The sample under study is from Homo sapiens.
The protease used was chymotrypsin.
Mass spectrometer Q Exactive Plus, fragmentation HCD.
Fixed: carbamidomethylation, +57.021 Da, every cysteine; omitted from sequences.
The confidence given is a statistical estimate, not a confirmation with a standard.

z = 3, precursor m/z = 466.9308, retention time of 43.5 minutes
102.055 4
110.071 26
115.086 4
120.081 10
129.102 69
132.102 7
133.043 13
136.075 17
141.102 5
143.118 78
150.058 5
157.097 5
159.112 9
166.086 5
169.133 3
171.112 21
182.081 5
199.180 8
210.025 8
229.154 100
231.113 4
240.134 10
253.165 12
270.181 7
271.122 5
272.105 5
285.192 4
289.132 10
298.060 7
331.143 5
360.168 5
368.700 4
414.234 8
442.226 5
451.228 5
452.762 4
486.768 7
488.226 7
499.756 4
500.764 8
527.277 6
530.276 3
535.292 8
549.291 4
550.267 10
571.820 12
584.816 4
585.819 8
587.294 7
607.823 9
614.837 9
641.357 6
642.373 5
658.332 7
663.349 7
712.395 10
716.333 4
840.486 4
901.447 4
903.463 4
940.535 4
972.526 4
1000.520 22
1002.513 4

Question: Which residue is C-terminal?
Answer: L/I, leucine or isoleucine.

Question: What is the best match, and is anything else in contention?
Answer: AVCKAGAVEKGVPL, probability 0.99

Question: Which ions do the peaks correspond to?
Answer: Imm-E (102.055), y1+ (132.102), Imm-C(cam) (133.043), a2+ (143.118), b2+ (171.112), y2+ (229.154), int(KGV) (285.192), b3+ (331.143), int(CKA) (360.168), int(VEKG) (414.234), b11-H2O++ (527.277), b5+ (530.276), b12++ (585.819), b6+ (587.294), y12++ (614.837), y6+ (642.373), b7+ (658.332), y10+ (940.535)

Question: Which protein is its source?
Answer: Alpha-enolase (ENO1, P06733), residues 117 to 130.

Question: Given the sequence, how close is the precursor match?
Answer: Taking 466.9306 as the calculated m/z, the error equals +0.4 ppm.